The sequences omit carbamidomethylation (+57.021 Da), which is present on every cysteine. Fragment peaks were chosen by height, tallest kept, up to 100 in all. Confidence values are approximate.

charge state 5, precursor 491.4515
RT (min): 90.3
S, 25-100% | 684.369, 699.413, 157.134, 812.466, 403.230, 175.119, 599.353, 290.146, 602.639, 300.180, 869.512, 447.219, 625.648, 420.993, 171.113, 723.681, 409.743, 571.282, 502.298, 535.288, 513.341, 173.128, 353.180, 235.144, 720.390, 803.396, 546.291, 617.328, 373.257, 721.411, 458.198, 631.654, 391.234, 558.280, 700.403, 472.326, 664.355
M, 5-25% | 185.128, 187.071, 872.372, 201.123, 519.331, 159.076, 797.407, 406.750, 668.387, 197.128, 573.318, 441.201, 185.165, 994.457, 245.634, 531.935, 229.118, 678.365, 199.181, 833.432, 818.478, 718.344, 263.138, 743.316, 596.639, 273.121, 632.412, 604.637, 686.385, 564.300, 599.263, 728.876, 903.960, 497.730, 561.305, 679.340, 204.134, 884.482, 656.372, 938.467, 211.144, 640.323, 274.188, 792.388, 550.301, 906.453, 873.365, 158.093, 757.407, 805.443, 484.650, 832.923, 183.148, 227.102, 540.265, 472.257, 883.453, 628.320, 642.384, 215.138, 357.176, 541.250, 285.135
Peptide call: GREDLIKPLVSHEESDSASLDR, high, 99%
Elemental formula: C102H169N31O39
Backbone bonds with an ion: 12 of 21
Source protein: Glutamate synthase [NADPH] large chain (gltB, O67512)
Species: Aquifex aeolicus
Observed mass: 2452.221 Da
Order not fixed by the main ion series: G1-D4, P8-E14
Peak labels: 158.093 is y1-NH3, 175.119 is y1, 245.634 is y4(2+), 273.121 is y2-NH3, 290.146 is y2, 403.230 is y3, 458.198 is b4, 472.257 is y4-H2O, 535.288 is b14(3+), 561.305 is y5, 564.300 is b15(3+), 571.282 is b5, 602.639 is b16(3+), 628.320 is y17(3+), 631.654 is b17(3+), 656.372 is a6, 684.369 is b6, 812.466 is b7, 938.467 is b17-NH3(2+)
Apparently also in the isolation window: GGEFHAWSPEVVR [z=3] - 274.188 is y2, 373.257 is y3, 502.298 is y4, 599.353 is y5, 686.385 is y6, 872.372 is b8

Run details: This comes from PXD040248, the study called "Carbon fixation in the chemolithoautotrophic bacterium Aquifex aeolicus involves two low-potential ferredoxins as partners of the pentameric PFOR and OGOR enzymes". Organism(s): Aquifex aeolicus. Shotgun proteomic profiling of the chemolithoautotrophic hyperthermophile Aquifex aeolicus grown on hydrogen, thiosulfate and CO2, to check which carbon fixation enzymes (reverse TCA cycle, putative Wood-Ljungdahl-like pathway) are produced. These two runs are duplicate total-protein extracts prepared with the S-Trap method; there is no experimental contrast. Recorded for this sample: strain: VF5; material: cells; medium: SME mineral medium with thiosulfate under H2/CO2; time: late exponential phase; extract: total protein extract (5% SDS), S-Trap digestion. Enzymatic digestion was performed using trypsin. The instrument in this experiment was Q Exactive; ions were fragmented by HCD.